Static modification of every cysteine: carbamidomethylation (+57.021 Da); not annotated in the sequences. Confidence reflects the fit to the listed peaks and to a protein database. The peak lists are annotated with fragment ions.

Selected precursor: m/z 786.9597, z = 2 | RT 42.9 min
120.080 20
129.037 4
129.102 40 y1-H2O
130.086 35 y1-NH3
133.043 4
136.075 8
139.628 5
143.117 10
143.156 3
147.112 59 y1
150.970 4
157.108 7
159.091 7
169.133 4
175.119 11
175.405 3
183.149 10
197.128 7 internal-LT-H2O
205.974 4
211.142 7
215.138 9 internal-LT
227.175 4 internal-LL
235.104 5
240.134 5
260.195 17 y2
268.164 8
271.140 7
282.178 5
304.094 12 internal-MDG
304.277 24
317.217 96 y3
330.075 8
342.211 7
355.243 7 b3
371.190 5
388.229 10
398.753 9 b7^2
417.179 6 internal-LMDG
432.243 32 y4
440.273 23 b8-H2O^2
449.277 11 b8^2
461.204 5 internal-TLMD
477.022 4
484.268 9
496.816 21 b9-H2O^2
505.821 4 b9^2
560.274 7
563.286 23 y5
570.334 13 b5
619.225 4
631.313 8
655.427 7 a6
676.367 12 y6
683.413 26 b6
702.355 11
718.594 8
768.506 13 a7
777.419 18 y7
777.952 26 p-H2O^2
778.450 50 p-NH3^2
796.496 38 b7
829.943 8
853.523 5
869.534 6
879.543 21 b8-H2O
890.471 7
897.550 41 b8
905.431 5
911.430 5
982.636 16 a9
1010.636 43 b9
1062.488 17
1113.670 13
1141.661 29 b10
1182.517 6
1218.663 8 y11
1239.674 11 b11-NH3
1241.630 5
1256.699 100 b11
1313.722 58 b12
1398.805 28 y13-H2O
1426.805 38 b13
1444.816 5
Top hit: RVVSQLLTLMDGLK
Match probability: 99%
Elemental formula: C69H125N19O20S
Precursor mass error: -1.3 ppm
Share of listed intensity explained: 76%
Backbone bonds with an ion: 10 of 13
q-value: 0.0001
Protein match: Cell division protein CDC48CY (TGGT1_273090, A0A125YX44)
Species: Toxoplasma gondii
Neutral mass: 1571.905 Da
Order taken from the database: R1-V3, S4-Q5

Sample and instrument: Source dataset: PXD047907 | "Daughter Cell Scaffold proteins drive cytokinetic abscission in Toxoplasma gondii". Sample from Toxoplasma gondii GT1. Sample details: material: tachyzoites. Proteins were proteolysed with trypsin. Run on Q Exactive.